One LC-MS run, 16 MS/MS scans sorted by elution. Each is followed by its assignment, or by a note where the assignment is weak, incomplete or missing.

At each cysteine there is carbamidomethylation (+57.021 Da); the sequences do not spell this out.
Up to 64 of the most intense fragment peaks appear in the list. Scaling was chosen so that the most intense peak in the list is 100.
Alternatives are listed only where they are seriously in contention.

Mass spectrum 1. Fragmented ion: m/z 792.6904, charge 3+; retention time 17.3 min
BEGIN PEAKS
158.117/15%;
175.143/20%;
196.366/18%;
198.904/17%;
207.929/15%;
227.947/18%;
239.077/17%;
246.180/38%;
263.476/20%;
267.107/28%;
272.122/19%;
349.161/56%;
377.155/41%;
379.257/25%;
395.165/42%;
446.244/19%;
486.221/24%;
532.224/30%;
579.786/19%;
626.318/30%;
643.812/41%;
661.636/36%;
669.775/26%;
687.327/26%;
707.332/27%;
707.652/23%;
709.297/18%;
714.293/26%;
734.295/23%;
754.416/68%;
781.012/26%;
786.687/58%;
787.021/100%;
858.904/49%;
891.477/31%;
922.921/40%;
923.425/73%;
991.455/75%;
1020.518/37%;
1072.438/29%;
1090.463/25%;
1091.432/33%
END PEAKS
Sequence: not identified

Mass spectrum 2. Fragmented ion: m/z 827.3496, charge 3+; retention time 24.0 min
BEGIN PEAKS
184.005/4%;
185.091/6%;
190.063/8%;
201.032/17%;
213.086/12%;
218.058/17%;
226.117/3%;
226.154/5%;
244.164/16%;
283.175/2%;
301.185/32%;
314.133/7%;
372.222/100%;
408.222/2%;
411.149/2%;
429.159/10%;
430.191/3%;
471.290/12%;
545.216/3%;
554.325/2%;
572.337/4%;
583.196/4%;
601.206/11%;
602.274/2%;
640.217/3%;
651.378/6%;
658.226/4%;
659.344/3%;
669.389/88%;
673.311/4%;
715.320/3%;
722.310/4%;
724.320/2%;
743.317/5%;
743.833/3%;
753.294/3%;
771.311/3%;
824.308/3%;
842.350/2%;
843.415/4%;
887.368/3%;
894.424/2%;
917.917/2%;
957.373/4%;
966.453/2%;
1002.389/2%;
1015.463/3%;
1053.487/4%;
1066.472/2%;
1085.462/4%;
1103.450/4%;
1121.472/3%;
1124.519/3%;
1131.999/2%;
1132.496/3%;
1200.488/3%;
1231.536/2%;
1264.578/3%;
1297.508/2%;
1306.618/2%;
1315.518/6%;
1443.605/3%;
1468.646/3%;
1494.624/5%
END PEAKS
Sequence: no confident match

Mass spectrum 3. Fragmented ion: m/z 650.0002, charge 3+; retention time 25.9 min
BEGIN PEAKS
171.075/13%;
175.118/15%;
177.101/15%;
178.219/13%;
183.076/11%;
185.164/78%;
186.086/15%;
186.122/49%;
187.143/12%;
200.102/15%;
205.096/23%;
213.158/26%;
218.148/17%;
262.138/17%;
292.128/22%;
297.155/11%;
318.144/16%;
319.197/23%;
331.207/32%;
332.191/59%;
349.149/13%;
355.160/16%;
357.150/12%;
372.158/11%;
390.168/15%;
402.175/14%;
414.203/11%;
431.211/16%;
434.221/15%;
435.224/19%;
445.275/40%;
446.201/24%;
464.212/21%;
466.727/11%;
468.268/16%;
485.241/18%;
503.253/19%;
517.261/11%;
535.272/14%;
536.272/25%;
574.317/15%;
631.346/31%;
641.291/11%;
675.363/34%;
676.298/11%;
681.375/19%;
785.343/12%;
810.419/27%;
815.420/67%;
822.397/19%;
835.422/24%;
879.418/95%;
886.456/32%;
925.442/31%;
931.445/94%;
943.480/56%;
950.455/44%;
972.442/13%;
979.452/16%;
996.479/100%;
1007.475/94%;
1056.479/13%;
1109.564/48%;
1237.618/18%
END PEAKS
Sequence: VIAGAANNQLADENVHGAR[Dimethyl]
Match probability: 0.60
Close rivals: none
Peak assignments:
331.207: y3 +GAR[Dimethyl]
468.268: y4 +H
681.375: y6 +NV
810.419: y7 +E
925.442: y8 +D
996.479: y9 +A
1109.564: y10 +L
1237.618: y11 +Q
213.158: b2 +VI
186.122: y1-NH3
979.452: y9-NH3
185.164: a2
200.102: internal AGA
357.150: internal NNQ

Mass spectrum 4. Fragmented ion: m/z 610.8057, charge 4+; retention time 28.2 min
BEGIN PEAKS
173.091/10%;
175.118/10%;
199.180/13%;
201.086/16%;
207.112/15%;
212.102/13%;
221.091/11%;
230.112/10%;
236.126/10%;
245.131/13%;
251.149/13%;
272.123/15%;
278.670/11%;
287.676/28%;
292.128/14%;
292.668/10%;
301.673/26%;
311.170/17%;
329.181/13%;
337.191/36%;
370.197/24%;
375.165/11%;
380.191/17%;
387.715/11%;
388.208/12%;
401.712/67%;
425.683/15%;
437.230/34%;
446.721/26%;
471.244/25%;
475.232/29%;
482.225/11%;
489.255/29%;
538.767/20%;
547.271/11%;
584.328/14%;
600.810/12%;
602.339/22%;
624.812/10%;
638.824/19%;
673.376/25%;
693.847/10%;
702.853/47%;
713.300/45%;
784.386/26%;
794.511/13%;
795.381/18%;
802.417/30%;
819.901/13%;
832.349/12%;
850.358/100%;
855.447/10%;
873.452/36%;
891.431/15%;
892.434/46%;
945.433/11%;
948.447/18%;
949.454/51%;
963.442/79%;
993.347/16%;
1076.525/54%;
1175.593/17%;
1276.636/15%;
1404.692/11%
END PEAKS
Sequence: HIHTLAEAYGATVILHTD[Dehydrated]HCAK
Match probability: 0.55
Close rivals: HIHTLAEAYGATVILHT[Dehydrated]DHCAK (0.30)
Same sequence; the site is what is uncertain.
Peak assignments under the best match:
713.300: y6
850.358: y7 +H
425.683: y7++
963.442: y8 +L
482.225: y8++
1076.525: y9 +I
538.767: y9++
1175.593: y10 +V
1276.636: y11 +T
638.824: y11++
1404.692: y13 +GA
702.853: y13++
784.386: y14++ +Y
819.901: y15++ +A
251.149: b2 +HI
388.208: b3 +H
489.255: b4 +T
245.131: b4++
602.339: b5 +L
301.673: b5++
673.376: b6 +A
337.191: b6++
802.417: b7 +E
401.712: b7++
873.452: b8 +A
437.230: b8++
547.271: b10++ +YG
832.349: y7-H2O
945.433: y8-H2O
693.847: y13-H2O++
370.197: b3-H2O
471.244: b4-H2O
236.126: b4-H2O++
584.328: b5-H2O
292.668: b5-H2O++
855.447: b8-H2O
173.091: internal AT
201.086: internal AE
212.102: internal GAT-H2O
221.091: internal YG
230.112: internal GAT
272.123: internal AEA
292.128: internal AYG
329.181: internal GATV

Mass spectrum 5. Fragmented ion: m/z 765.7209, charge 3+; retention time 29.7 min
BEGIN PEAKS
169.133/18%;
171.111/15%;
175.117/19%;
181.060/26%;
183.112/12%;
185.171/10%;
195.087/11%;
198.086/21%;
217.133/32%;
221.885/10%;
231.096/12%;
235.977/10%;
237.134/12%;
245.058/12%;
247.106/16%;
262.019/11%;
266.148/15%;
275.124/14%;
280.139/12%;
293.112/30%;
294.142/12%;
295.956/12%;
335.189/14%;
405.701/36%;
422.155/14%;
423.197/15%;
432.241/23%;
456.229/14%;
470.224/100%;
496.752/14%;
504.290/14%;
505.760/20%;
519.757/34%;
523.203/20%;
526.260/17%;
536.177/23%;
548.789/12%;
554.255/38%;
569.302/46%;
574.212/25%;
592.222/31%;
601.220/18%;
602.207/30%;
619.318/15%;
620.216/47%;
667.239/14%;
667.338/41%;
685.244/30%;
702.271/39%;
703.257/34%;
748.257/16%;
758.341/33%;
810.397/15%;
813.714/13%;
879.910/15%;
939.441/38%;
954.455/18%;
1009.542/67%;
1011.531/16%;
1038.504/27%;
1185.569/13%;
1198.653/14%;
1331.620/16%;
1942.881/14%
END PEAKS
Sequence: AAHHHIE[Methyl]EVFTPFPVHGLDK
Match probability: 0.90
Close rivals: none
Peak assignments:
432.241: y4
569.302: y5 +H
1009.542: y9
280.139: b3 +AAH
554.255: b5 +HH
667.338: b6 +I
810.397: b7 +E[Methyl]
405.701: b7++
939.441: b8 +E
470.224: b8++
1038.504: b9 +V
519.757: b9++
1185.569: b10 +F
526.260: a5
423.197: internal HGLD
504.290: internal PVHGL
619.318: internal PVHGLD

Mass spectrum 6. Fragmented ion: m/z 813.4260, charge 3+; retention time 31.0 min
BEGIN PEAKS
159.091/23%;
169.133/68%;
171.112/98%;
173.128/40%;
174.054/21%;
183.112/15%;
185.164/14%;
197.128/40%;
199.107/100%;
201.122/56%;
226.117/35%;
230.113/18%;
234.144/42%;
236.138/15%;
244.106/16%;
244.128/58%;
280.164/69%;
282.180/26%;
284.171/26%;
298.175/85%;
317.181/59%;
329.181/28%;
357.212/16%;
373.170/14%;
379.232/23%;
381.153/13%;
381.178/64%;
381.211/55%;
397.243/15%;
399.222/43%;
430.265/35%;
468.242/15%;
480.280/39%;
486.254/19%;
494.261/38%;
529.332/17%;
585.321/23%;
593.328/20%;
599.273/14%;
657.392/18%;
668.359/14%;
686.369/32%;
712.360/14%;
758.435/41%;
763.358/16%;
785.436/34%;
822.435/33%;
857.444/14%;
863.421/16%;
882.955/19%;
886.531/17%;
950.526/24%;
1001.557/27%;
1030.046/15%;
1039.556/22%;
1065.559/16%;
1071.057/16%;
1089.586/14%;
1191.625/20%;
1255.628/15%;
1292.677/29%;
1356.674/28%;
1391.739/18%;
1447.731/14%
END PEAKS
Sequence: TPVTVIDKEVTW[Trp->Kynurenin]DKTQVIM[Oxidation]SK
Match probability: 0.90
Close rivals: none
Peak assignments:
234.144: y2 +SK
381.178: y3 +M[Oxidation]
494.261: y4 +I
593.328: y5 +V
822.435: y7 +TQ
950.526: y8 +K
1065.559: y9 +D
1255.628: y10 +W[Trp->Kynurenin]
1356.674: y11 +T
1071.057: y18++
199.107: b2 +TP
298.175: b3 +V
399.222: b4 +T
317.181: y3-CH4SO
430.265: y4-CH4SO
529.332: y5-CH4SO
657.392: y6-CH4SO
758.435: y7-CH4SO
886.531: y8-CH4SO
1001.557: y9-CH4SO
1191.625: y10-CH4SO
1292.677: y11-CH4SO
1391.739: y12-CH4SO
280.164: b3-H2O
381.211: b4-H2O
480.280: b5-H2O
171.112: a2
169.133: internal PV-CO
173.128: internal VT-CO
183.112: internal VT-H2O
197.128: internal PV
201.122: internal VT
230.113: internal TQ
244.128: internal DK
329.181: internal TQV
357.212: internal IDK
373.170: internal DKE
397.243: internal PVTV
486.254: internal IDKE
159.091: imm. W

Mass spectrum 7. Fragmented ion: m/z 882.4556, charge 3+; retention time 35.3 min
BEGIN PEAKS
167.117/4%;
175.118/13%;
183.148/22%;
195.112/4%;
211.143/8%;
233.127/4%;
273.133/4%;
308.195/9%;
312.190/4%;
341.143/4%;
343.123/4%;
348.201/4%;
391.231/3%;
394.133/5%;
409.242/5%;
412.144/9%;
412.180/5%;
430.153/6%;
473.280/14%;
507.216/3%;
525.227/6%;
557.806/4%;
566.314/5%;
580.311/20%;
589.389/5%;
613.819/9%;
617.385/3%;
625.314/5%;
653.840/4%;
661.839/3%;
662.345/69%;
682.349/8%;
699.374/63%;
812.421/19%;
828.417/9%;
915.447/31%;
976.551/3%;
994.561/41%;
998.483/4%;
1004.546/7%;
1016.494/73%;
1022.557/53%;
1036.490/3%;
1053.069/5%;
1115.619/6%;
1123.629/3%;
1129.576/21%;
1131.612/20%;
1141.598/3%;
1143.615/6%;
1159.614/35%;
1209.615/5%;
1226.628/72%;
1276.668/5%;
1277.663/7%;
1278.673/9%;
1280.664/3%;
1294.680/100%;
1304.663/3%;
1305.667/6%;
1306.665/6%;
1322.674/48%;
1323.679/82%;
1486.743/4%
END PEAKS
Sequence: [Acetyl]-EGNSILRPIHYPPITSEPENAIR
Match probability: 0.85
Close rivals: none
Peak assignments:
175.118: y1 +R
473.280: y4 +NAI
699.374: y6 +PE
828.417: y7 +E
915.447: y8 +S
1016.494: y9 +T
1129.576: y10 +I
1226.628: y11 +P
613.819: y11++
1323.679: y12 +P
662.345: y12++
1486.743: y13 +Y
343.123: b3 +[Acetyl]-EGN
430.153: b4 +S
812.421: b7 +ILR
1022.557: b9 +PI
1159.614: b10 +H
580.311: b10++
1322.674: b11 +Y
661.839: b11++
682.349: y6-NH3
998.483: y9-H2O
1306.665: y12-NH3
1143.615: y20-NH3++
412.144: b4-H2O
525.227: b5-H2O
1004.546: b9-H2O
1141.598: b10-H2O
1304.663: b11-H2O
994.561: a9
1131.612: a10
1294.680: a11
167.117: internal PP-CO
183.148: internal PI-CO
195.112: internal PP
211.143: internal PI
308.195: internal PPI
312.190: internal PIT
341.143: internal PEN
348.201: internal PIH
409.242: internal PPIT
412.180: internal PENA
625.314: internal PPITSE

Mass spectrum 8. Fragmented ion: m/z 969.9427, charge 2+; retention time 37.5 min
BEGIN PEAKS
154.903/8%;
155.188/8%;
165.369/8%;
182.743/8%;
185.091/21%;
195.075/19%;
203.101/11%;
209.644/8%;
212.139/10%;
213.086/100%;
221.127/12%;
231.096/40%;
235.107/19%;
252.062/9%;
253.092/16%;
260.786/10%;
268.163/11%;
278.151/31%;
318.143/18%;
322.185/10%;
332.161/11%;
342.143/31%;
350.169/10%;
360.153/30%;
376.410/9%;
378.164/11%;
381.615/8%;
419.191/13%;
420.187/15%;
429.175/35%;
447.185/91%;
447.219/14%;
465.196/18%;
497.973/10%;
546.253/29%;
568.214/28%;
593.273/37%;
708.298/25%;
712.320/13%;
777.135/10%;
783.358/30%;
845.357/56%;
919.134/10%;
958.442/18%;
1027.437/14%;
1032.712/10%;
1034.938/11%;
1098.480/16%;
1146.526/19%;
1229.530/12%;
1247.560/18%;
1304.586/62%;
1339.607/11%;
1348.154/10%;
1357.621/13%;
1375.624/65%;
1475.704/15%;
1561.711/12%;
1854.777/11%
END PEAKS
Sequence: [Acetyl]-STFSVAGTSTLHDWEMK
Match probability: 0.85
Close rivals: none
Peak assignments:
278.151: y2 +MK
593.273: y4 +WE
708.298: y5 +D
845.357: y6 +H
958.442: y7 +L
1146.526: y9 +ST
1247.560: y10 +T
1304.586: y11 +G
1375.624: y12 +A
1561.711: y14 +SV
231.096: b2 +[Acetyl]-ST
378.164: b3 +F
465.196: b4 +S
1357.621: y12-H2O
213.086: b2-H2O
360.153: b3-H2O
447.185: b4-H2O
546.253: b5-H2O
203.101: a2
350.169: a3
235.107: internal FS
253.092: internal HD
568.214: internal HDWE

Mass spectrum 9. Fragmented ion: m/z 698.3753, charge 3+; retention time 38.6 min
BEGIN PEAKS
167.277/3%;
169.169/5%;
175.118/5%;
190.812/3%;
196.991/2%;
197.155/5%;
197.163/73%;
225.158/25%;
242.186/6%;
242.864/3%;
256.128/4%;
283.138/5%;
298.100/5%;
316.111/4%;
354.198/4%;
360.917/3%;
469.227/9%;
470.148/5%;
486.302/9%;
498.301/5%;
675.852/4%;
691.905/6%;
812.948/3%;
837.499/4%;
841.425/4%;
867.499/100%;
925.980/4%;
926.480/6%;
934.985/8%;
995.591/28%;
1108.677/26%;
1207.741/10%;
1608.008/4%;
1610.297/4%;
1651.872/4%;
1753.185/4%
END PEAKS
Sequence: [Delta:H(2)C(2)]-VVEDAGDSSVLKPGQIISPR
Match probability: 0.35
Close rivals: none
Peak assignments:
175.118: y1 +R
867.499: y8
995.591: y9 +K
498.301: y9++
1108.677: y10 +L
1207.741: y11 +V
812.948: y16++
934.985: y18++ +ED
225.158: b2 +[Delta:H(2)C(2)]-VV
354.198: b3 +E
469.227: b4 +D
925.980: y18-H2O++
926.480: y18-NH3++
197.163: a2
242.186: internal LK
283.138: internal PGQ
298.100: internal EDA-H2O
316.111: internal EDA

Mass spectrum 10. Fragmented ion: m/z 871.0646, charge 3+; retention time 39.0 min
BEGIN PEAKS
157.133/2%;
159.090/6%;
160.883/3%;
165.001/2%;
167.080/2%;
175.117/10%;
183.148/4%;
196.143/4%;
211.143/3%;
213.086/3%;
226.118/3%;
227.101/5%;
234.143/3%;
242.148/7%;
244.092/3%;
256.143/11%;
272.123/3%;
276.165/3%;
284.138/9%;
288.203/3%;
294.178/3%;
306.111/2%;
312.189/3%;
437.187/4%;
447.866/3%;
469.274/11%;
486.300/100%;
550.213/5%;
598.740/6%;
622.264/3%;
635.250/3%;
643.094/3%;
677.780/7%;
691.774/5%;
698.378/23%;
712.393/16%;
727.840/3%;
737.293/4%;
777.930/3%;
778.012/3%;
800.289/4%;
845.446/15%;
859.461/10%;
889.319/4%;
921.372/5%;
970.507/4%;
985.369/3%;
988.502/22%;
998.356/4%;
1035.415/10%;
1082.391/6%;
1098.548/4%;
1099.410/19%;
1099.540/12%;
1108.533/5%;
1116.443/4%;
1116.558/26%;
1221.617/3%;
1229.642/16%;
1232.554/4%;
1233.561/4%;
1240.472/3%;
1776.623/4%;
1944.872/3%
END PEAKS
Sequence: TGM[Oxidation]GDGQHANNPWLQE[Methyl]FPDPITR
Match probability: 0.85
Close rivals: none
Peak assignments:
175.117: y1 +R
276.165: y2 +T
486.300: y4 +PI
698.378: y6 +PD
845.446: y7 +F
988.502: y8 +E[Methyl]
1116.558: y9 +Q
1229.642: y10 +L
306.111: b3 +TGM[Oxidation]
800.289: b8
985.369: b10 +AN
1099.410: b11 +N
550.213: b11++
598.740: b12++ +P
691.774: b13++ +W
469.274: y4-NH3
1098.548: y9-H2O
1099.540: y9-NH3
921.372: b10-CH4SO
1035.415: b11-CH4SO
1082.391: b11-NH3
183.148: internal PI-CO
211.143: internal PI
213.086: internal PD
242.148: internal LQ
256.143: internal PW-CO
272.123: internal QE[Methyl]
284.138: internal PW
294.178: internal PIT-H2O
312.189: internal PIT
437.187: internal HANN
159.090: imm. W

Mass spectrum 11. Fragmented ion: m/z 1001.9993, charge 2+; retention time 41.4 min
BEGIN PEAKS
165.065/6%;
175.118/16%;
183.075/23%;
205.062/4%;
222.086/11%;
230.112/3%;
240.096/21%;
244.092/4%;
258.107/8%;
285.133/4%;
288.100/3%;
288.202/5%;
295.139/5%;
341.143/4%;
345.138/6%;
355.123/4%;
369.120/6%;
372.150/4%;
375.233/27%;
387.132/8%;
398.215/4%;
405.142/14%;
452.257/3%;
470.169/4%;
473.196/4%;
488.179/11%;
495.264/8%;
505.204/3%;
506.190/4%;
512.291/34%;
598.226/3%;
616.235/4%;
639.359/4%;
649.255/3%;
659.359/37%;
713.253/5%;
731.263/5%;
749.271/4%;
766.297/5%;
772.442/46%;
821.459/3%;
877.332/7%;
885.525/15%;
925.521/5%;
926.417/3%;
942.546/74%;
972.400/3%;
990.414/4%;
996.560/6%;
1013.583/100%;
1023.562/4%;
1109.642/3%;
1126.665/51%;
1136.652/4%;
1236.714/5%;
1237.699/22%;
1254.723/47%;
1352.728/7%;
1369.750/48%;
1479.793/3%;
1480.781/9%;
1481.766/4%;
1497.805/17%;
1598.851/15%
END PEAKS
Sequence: [Acetyl]-ASGM[Oxidation]TQDQLAGILFHSLR
Match probability: 0.85
Close rivals: none
Peak assignments:
175.118: y1 +R
288.202: y2 +L
375.233: y3 +S
512.291: y4 +H
659.359: y5 +F
772.442: y6 +L
885.525: y7 +I
942.546: y8 +G
1013.583: y9 +A
1126.665: y10 +L
1254.723: y11 +Q
1369.750: y12 +D
1497.805: y13 +Q
1598.851: y14 +T
258.107: b3 +[Acetyl]-ASG
405.142: b4 +M[Oxidation]
506.190: b5 +T
749.271: b7 +QD
877.332: b8 +Q
990.414: b9 +L
495.264: y4-NH3
925.521: y8-NH3
996.560: y9-NH3
1109.642: y10-NH3
1236.714: y11-H2O
1237.699: y11-NH3
1352.728: y12-NH3
1479.793: y13-H2O
1480.781: y13-NH3
183.075: b2-H2O
240.096: b3-H2O
341.143: b4-CH4SO
387.132: b4-H2O
488.179: b5-H2O
616.235: b6-H2O
731.263: b7-H2O
926.417: b9-CH4SO
972.400: b9-H2O
230.112: a3
205.062: internal GM[Oxidation]
244.092: internal QD
285.133: internal FH
345.138: internal TQD
372.150: internal QDQ
398.215: internal LFH
473.196: internal TQDQ

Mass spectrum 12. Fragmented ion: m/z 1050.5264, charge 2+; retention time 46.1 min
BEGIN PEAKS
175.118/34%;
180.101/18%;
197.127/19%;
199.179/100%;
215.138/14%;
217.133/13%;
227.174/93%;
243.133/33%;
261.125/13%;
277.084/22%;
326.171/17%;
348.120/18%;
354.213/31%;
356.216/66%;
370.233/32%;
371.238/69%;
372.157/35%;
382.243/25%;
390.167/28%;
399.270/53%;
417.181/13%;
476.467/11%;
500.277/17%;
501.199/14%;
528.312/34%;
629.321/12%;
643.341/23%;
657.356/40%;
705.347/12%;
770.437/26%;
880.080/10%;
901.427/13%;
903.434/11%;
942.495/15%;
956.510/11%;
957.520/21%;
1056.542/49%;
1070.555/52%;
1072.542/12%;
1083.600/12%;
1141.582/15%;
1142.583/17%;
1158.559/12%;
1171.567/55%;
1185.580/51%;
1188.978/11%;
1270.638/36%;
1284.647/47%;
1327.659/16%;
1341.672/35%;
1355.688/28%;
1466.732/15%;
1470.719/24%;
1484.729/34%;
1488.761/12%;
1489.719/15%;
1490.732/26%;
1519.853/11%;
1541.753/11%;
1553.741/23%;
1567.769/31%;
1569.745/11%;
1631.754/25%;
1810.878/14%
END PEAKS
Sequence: no reliable match

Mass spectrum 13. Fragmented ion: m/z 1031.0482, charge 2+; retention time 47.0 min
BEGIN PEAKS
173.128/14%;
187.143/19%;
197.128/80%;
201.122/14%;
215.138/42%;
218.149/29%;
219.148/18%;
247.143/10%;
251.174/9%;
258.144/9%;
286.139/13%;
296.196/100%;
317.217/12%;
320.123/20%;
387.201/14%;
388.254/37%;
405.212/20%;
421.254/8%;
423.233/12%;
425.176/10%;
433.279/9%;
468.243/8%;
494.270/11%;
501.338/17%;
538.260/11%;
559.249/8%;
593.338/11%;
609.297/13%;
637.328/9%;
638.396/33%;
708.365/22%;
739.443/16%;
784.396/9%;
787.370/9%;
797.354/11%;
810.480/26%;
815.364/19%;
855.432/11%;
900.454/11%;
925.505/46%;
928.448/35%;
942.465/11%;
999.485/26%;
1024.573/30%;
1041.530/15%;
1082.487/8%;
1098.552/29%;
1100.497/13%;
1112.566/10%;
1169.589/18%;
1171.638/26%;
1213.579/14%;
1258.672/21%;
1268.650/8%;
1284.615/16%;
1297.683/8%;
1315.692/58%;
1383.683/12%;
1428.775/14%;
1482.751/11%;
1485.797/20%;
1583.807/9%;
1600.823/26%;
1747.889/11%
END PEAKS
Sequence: ITVFN[Deamidated]GLGSFVDATHIAVAK
Match probability: 0.99
Close rivals: none
Peak assignments:
218.149: y2 +AK
317.217: y3 +V
388.254: y4 +A
501.338: y5 +I
638.396: y6 +H
739.443: y7 +T
810.480: y8 +A
925.505: y9 +D
1024.573: y10 +V
1171.638: y11 +F
1258.672: y12 +S
1315.692: y13 +G
1428.775: y14 +L
1485.797: y15 +G
1600.823: y16 +N[Deamidated]
1747.889: y17 +F
215.138: b2 +IT
201.122: y2-NH3
1297.683: y13-H2O
1583.807: y16-NH3
197.128: b2-H2O
296.196: b3-H2O
187.143: a2
219.148: internal VF-CO
247.143: internal VF
258.144: internal LGS
286.139: internal N[Deamidated]GL
320.123: internal FN[Deamidated]G
405.212: internal LGSF
421.254: internal HIAV
423.233: internal ATHI
425.176: internal DATH

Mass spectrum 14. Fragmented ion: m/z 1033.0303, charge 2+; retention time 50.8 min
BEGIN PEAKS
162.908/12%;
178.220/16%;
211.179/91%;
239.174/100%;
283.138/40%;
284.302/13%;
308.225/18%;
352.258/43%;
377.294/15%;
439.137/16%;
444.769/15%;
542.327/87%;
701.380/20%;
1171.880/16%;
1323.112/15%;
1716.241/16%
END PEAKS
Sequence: [Delta:H(2)C(2)]-IVIFSDLAEQM[Oxidation]YAPNAIK
Match probability: 0.40
Close rivals: none
Peak assignments:
542.327: y5
239.174: b2 +[Delta:H(2)C(2)]-IV
352.258: b3 +I
701.380: b6 +FSD
211.179: a2
283.138: internal APN

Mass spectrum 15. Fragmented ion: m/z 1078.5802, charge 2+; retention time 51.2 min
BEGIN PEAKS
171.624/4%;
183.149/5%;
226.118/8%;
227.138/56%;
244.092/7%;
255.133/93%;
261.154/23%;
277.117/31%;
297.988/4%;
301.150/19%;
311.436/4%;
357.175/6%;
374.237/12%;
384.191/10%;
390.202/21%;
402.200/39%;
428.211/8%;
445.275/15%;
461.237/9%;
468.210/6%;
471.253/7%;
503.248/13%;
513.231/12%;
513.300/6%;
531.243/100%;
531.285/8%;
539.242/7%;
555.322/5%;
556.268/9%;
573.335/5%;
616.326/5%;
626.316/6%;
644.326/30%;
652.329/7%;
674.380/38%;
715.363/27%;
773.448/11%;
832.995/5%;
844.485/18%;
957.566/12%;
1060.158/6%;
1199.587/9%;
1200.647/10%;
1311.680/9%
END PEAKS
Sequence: [Delta:H(2)C(2)]-EVFEIALQNEIAVTQAINK
Match probability: 0.90
Close rivals: none
Peak assignments:
261.154: y2 +NK
374.237: y3 +I
445.275: y4 +A
573.335: y5 +Q
674.380: y6 +T
773.448: y7 +V
844.485: y8 +A
957.566: y9 +I
1200.647: y11 +NE
255.133: b2 +[Delta:H(2)C(2)]-EV
402.200: b3 +F
531.243: b4 +E
644.326: b5 +I
715.363: b6 +A
1199.587: b10
1311.680: y12-NH3
384.191: b3-H2O
513.231: b4-H2O
626.316: b5-H2O
227.138: a2
503.248: a4
616.326: a5
244.092: internal NE
277.117: internal FE
301.150: internal TQA
357.175: internal NEI
390.202: internal FEI
428.211: internal NEIA
461.237: internal FEIA

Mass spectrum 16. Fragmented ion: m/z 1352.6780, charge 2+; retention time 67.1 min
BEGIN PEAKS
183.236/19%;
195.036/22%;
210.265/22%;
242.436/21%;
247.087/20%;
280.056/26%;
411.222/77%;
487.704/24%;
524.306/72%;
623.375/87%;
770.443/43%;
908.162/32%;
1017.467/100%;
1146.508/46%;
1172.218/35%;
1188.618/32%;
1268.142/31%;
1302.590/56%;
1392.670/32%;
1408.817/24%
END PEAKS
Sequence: [Delta:H(2)C(2)]-VLDGLVFLFSAVDGVEPQSETNWR
Match probability: 0.40
Close rivals: none
Peak assignments:
1017.467: y8
1146.508: y9 +E
1302.590: y11 +GV
411.222: b4
524.306: b5 +L
623.375: b6 +V
770.443: b7 +F

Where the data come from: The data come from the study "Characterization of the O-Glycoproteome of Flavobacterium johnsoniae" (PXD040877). Material from Flavobacterium johnsoniae UW101 was analysed. The study characterises the O-glycoproteome of the gliding Bacteroidota bacterium Flavobacterium johnsoniae, identifying glycosylation sites and the major glycan structure. Cells were fractionated into membrane (cell envelope), soluble and culture fluid fractions. Each fraction was separated by SDS-PAGE into 12 bands and analysed. Conditions of this sample: strain: UW101; material: soluble fraction; extract: SDS-PAGE gel bands, trypsin digest. Digested with trypsin. What were the spectra measured on? Orbitrap Fusion Lumos.